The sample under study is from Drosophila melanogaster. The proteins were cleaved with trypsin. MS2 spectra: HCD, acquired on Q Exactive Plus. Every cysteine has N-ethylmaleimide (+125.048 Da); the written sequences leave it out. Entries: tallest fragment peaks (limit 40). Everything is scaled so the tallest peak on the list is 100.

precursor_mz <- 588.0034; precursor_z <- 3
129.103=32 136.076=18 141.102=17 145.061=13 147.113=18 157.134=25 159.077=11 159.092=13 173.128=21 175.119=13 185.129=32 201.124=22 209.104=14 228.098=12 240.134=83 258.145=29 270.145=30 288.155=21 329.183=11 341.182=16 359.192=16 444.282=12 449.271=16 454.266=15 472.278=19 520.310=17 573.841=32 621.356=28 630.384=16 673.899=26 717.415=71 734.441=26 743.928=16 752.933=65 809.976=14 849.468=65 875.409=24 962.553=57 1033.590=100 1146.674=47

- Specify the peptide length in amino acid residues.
  Number of residues: 18.

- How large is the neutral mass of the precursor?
  1760.988 Da [(m/z − 1.00728) × 3].

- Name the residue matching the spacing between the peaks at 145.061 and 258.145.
  The observed gap, 113.084, agrees with the residue mass of leucine or isoleucine (L/I), 113.084.

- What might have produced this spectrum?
  GSLASSLLALDLTASSKK, 99%

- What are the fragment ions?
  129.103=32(y1-H2O) 136.076=18(?) 141.102=17(?) 145.061=13(b2) 147.113=18(y1) 157.134=25(int LA-CO) 159.077=11(int AS) 159.092=13(?) 173.128=21(int SL-CO) 175.119=13(?) 185.129=32(int LA) 201.124=22(int SL) 209.104=14(?) 228.098=12(?) 240.134=83(b3-H2O) 258.145=29(b3) 270.145=30(int SSL-H2O) 288.155=21(int SSL) 329.183=11(b4) 341.182=16(?) 359.192=16(int SLAS) 444.282=12(?) 449.271=16(y4) 454.266=15(?) 472.278=19(?) 520.310=17(y5) 573.841=32(y11(2+)) 621.356=28(y6) 630.384=16(y12(2+)) 673.899=26(y13(2+)) 717.415=71(y14(2+)) 734.441=26(y7) 743.928=16(y15-H2O(2+)) 752.933=65(y15(2+)) 809.976=14(?) 849.468=65(y8) 875.409=24(?) 962.553=57(y9) 1033.590=100(y10) 1146.674=47(y11)